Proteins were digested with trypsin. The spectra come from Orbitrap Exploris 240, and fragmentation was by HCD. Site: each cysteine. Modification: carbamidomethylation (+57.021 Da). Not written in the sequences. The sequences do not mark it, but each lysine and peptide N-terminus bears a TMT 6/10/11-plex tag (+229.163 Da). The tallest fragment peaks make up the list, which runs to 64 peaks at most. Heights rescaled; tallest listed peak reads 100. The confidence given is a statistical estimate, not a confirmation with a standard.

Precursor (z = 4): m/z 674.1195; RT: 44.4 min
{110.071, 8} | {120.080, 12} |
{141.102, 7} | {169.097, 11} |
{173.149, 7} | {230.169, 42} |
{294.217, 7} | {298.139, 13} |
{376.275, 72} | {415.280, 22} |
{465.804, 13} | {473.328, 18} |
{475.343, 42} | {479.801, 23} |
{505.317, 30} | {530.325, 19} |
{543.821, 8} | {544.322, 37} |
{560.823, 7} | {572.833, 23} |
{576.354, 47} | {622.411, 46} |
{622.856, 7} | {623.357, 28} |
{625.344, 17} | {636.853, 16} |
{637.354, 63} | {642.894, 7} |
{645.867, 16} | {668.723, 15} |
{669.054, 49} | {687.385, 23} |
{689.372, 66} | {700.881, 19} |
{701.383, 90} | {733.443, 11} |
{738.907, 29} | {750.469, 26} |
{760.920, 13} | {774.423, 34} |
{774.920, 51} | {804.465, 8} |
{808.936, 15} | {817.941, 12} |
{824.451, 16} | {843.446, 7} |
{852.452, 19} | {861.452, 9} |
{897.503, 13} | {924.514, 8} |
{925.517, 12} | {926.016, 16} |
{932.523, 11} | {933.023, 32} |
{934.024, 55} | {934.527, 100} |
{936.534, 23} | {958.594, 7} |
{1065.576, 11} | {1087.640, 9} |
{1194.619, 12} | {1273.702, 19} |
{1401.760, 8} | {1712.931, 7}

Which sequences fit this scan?
EFKEAGEQVASSPAEVAEK
Probability correct: 0.99
Close rivals: none

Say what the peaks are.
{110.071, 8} n/a | {120.080, 12} immonium F |
{141.102, 7} n/a | {169.097, 11} n/a |
{173.149, 7} n/a | {230.169, 42} intact tag |
{294.217, 7} n/a | {298.139, 13} int PAE |
{376.275, 72} y_1 | {415.280, 22} n/a |
{465.804, 13} n/a | {473.328, 18} n/a |
{475.343, 42} n/a | {479.801, 23} n/a |
{505.317, 30} y_2 | {530.325, 19} n/a |
{543.821, 8} n/a | {544.322, 37} n/a |
{560.823, 7} b_6++ | {572.833, 23} n/a |
{576.354, 47} y_3 | {622.411, 46} n/a |
{622.856, 7} n/a | {623.357, 28} n/a |
{625.344, 17} b_7++ | {636.853, 16} n/a |
{637.354, 63} n/a | {642.894, 7} n/a |
{645.867, 16} n/a | {668.723, 15} n/a |
{669.054, 49} n/a | {687.385, 23} n/a |
{689.372, 66} b_8++ | {700.881, 19} n/a |
{701.383, 90} n/a | {733.443, 11} n/a |
{738.907, 29} b_9++ | {750.469, 26} n/a |
{760.920, 13} n/a | {774.423, 34} b_10++ |
{774.920, 51} b_10++ 13C | {804.465, 8} y_5 |
{808.936, 15} b_11-H2O++ | {817.941, 12} b_11++ |
{824.451, 16} n/a | {843.446, 7} n/a |
{852.452, 19} b_12-H2O++ | {861.452, 9} b_12++ |
{897.503, 13} n/a | {924.514, 8} n/a |
{925.517, 12} n/a | {926.016, 16} n/a |
{932.523, 11} n/a | {933.023, 32} n/a |
{934.024, 55} n/a | {934.527, 100} n/a |
{936.534, 23} n/a | {958.594, 7} n/a |
{1065.576, 11} n/a | {1087.640, 9} n/a |
{1194.619, 12} n/a | {1273.702, 19} n/a |
{1401.760, 8} n/a | {1712.931, 7} n/a
Probably co-isolated: KLEEEGEQFVK (3+), giving y_2 475.343, y_3 622.411, y_4 750.469, y_6 936.534, b_4 958.594, y_7 1065.576, b_5 1087.640, y_8 1194.619, b_7 1273.702, b_8 1401.760